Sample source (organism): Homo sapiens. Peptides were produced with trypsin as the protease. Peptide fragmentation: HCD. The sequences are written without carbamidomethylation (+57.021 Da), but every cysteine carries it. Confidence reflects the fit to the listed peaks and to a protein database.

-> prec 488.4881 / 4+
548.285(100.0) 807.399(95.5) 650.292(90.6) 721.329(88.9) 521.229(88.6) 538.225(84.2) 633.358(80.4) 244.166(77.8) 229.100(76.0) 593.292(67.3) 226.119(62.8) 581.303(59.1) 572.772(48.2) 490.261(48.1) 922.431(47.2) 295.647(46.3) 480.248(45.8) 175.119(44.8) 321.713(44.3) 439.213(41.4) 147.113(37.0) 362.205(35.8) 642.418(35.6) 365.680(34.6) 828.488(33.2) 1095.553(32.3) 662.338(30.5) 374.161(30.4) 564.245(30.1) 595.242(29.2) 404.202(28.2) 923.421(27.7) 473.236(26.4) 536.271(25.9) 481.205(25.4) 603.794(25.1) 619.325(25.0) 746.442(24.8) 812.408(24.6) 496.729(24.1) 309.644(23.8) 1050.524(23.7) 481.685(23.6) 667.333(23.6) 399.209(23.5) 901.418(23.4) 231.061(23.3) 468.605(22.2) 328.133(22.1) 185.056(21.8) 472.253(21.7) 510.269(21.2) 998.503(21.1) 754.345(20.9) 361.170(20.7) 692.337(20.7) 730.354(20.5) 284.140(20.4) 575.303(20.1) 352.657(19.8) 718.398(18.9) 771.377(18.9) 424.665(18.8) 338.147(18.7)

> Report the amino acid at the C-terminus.
Residue: lysine (K).

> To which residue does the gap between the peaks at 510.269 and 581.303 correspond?
A difference of 71.034 is observed; it matches alanine (A), residue mass 71.037.

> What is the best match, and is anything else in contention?
FCRGPPWKDPEAEHPK, 99%

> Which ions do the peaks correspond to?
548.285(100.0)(?) 807.399(95.5)(y_7) 650.292(90.6)(?) 721.329(88.9)(b_12^2) 521.229(88.6)(b_4) 538.225(84.2)(?) 633.358(80.4)(?) 244.166(77.8)(y_2) 229.100(76.0)(?) 593.292(67.3)(?) 226.119(62.8)(?) 581.303(59.1)(y_5) 572.772(48.2)(b_9^2) 490.261(48.1)(?) 922.431(47.2)(y_8) 295.647(46.3)(?) 480.248(45.8)(?) 175.119(44.8)(?) 321.713(44.3)(?) 439.213(41.4)(?) 147.113(37.0)(y_1) 362.205(35.8)(?) 642.418(35.6)(?) 365.680(34.6)(?) 828.488(33.2)(?) 1095.553(32.3)(?) 662.338(30.5)(?) 374.161(30.4)(CRG internal) 564.245(30.1)(PEAEH internal) 595.242(29.2)(?) 404.202(28.2)(y_7^2) 923.421(27.7)(?) 473.236(26.4)(?) 536.271(25.9)(?) 481.205(25.4)(?) 603.794(25.1)(?) 619.325(25.0)(?) 746.442(24.8)(?) 812.408(24.6)(?) 496.729(24.1)(?) 309.644(23.8)(b_5^2) 1050.524(23.7)(y_9) 481.685(23.6)(?) 667.333(23.6)(y_11^2) 399.209(23.5)(?) 901.418(23.4)(b_7) 231.061(23.3)(?) 468.605(22.2)(?) 328.133(22.1)(?) 185.056(21.8)(?) 472.253(21.7)(?) 510.269(21.2)(y_4) 998.503(21.1)(?) 754.345(20.9)(?) 361.170(20.7)(?) 692.337(20.7)(y_6-18) 730.354(20.5)(?) 284.140(20.4)(?) 575.303(20.1)(?) 352.657(19.8)(?) 718.398(18.9)(?) 771.377(18.9)(?) 424.665(18.8)(?) 338.147(18.7)(AEH internal)

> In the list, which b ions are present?
b4, b5, b7, b9 and b12.

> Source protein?
General transcription factor II-I repeat domain-containing protein 1 (GTF2IRD1, Q9UHL9), residues 87 to 102.

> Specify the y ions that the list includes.
y1, y2, y4, y5, y7, y8, y9 and y11.